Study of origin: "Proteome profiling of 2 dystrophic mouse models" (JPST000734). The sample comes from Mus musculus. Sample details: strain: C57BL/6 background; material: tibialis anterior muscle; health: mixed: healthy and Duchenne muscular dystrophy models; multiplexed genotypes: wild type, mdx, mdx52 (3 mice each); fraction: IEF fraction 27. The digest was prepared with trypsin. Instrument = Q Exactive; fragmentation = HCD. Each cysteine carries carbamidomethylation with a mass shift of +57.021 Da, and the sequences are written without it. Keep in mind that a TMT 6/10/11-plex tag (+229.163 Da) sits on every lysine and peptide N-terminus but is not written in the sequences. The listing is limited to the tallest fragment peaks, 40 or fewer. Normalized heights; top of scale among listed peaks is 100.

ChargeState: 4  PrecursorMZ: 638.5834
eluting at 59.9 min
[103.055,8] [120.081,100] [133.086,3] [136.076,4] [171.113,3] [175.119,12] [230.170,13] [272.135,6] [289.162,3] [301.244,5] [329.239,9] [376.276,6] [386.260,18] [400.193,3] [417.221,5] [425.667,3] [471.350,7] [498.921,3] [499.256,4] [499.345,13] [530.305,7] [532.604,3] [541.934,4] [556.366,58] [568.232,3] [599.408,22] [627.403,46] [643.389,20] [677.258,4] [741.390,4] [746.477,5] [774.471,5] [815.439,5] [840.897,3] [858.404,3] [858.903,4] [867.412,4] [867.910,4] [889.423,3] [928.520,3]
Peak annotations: 175.119 = y1; 289.162 = y2; 417.221 = y3; 530.305 = y4; 643.389 = y5; 815.439 = y7; 928.520 = y8; 840.897 = y14^2; 889.423 = y15^2; 329.239 = b1; 386.260 = b2; 499.345 = b3; 556.366 = b4; 627.403 = b5; 774.471 = b6; 272.135 = y2-NH3; 400.193 = y3-NH3; 741.390 = y6-NH3; 301.244 = a1; 471.350 = a3; 599.408 = a5; 746.477 = a6; 171.113 = internal-GI; 120.081 = imm. F; 230.170 = tag ion
ID: VGIGAFPTEQINEIGDLLQNR with a potassium ion in place of a proton (+37.956 Da); the site is not settled
Assignment confidence: 90%
Source protein: Adenylosuccinate synthetase isozyme 1 (Adss1, P28650)
Location: 305-325
Precursor neutral mass: 2550.304 Da